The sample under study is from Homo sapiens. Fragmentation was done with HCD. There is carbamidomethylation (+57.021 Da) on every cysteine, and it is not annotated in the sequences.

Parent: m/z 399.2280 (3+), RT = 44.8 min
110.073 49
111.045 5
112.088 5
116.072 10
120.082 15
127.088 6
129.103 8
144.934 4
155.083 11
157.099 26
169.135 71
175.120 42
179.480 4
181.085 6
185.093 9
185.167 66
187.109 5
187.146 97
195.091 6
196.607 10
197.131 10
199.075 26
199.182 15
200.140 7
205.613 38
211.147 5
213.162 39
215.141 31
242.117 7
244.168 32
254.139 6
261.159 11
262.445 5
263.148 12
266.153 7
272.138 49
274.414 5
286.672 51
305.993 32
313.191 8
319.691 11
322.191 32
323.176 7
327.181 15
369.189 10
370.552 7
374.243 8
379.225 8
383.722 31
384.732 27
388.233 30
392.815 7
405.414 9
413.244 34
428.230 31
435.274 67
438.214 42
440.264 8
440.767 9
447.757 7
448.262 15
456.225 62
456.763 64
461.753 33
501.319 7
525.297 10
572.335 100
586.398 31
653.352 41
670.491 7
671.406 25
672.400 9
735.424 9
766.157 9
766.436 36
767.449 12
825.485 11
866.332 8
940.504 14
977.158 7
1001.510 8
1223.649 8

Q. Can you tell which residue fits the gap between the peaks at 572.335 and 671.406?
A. The gap is 99.071, which matches valine (V), residue mass 99.068.

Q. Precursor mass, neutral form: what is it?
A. Using (m/z − 1.00728) × 3, the mass is 1194.662 Da.

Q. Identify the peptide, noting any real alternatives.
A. SPVSGPVHLFR, 0.99

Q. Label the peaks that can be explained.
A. 110.073 imm(H), 112.088 imm(R-NH3), 120.082 imm(F), 157.099 a2, 175.120 y1, 185.093 b2, 242.117 SGP internal, 266.153 b3-H2O, 286.672 y4(2+), 322.191 y2, 384.732 y6(2+), 413.244 y7(2+), 435.274 y3, 447.757 y8-H2O(2+), 456.763 y8(2+), 572.335 y4, 671.406 y5, 825.485 y7